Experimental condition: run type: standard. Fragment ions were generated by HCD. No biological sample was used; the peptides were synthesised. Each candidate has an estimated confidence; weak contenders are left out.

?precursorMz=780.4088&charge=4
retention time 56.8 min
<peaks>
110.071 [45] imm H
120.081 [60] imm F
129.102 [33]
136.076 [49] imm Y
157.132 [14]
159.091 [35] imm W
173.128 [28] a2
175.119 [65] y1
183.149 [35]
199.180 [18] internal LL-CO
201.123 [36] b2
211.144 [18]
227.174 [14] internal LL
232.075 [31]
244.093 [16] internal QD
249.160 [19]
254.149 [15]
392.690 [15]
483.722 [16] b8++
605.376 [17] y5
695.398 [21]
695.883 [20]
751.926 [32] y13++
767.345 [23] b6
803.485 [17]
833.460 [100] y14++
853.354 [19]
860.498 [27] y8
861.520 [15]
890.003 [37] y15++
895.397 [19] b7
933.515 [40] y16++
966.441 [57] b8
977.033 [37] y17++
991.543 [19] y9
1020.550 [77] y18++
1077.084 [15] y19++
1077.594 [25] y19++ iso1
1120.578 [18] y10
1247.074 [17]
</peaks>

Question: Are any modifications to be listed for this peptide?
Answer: No, none.

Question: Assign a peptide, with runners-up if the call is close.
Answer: LSWHQDQALSSSIYLLREMGPTGFLLR, confident, 99%

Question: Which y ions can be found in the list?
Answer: y1, y5, y8, y9, y10, y13, y14, y15, y16, y17, y18 and y19.